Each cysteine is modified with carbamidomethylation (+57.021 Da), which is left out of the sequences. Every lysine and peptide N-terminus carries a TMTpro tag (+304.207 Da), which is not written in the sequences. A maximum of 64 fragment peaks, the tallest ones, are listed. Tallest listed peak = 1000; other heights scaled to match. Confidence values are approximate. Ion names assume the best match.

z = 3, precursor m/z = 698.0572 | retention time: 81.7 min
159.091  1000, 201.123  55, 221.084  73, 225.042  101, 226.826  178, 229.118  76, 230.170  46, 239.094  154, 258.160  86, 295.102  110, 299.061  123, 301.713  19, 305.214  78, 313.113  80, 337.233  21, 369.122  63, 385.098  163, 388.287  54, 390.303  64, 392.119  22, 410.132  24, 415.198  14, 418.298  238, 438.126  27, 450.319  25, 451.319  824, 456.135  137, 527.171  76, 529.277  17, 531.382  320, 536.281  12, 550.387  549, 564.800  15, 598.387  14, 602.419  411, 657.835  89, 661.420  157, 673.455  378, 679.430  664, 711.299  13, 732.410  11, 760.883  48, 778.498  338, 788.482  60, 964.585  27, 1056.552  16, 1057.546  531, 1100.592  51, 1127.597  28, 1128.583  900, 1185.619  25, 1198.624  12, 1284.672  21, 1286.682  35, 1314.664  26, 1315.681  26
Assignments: y1 +K at 451.319; y2 +V at 550.387; y3 +E at 679.430; y4 +V at 778.498; y5 +W at 964.585; b1 +I at 418.298; b2 +I at 531.382; b3 +A at 602.419; b4 +A at 673.455; b5 +D at 788.482; b8 +N[-17.0265]GD at 1057.546; b9 +A at 1128.583; b10 +W at 1314.664; y3-H2O at 661.420; a1 at 390.303; a9 at 1100.592; internal VE-CO at 201.123; internal VE at 229.118; internal DN[-17.0265]GD at 385.098; internal WVE at 415.198; W immonium at 159.091; tag ion at 305.214
Shortlist:
1. IIAADN[-17.0265]GDAWVEVK, 0.70
Measured neutral mass: 2091.150 Da

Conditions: The proteins underwent trypsin digestion. MS instrument: Orbitrap Fusion Lumos.